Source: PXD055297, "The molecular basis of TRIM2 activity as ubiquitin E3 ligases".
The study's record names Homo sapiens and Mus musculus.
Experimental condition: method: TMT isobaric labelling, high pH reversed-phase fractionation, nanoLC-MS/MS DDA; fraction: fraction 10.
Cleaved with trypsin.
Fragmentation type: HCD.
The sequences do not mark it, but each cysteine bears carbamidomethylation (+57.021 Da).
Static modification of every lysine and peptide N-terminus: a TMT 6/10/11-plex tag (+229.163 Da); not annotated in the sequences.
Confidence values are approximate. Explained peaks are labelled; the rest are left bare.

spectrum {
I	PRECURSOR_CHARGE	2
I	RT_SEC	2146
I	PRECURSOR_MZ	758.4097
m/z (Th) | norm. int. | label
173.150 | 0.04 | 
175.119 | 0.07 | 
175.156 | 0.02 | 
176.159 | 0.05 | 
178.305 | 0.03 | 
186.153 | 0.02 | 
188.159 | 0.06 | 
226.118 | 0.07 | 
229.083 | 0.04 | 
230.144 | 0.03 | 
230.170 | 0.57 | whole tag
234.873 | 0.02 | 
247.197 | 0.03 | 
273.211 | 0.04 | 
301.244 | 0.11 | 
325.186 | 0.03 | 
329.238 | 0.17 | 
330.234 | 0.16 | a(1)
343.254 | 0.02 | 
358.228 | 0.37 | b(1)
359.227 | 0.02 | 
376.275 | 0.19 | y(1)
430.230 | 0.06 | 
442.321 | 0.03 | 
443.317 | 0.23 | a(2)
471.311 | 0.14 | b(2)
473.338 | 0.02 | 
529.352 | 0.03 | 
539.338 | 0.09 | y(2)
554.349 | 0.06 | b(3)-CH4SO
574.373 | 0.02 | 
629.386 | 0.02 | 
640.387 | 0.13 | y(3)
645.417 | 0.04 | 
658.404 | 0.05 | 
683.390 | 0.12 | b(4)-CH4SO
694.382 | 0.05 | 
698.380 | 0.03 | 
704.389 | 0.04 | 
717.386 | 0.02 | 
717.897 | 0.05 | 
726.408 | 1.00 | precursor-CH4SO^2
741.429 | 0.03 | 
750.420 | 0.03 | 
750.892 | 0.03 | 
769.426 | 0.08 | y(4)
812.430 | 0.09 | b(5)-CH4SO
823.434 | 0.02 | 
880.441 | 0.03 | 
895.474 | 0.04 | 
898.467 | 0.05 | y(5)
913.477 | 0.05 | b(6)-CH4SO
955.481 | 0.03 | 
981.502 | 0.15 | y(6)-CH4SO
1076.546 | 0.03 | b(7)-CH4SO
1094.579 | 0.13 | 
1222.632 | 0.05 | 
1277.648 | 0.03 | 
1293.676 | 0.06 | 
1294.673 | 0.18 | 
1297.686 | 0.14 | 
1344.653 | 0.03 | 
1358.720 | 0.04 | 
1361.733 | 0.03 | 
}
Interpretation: QIM(+15.99)EETYK [0.99]
PTMs: oxidation on M3
Error: -0.5 ppm
Matched intensity: 61%
Backbone bonds with an ion: 7 of 7
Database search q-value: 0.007
Measured neutral mass: 1514.805 Da
Order taken from the database: none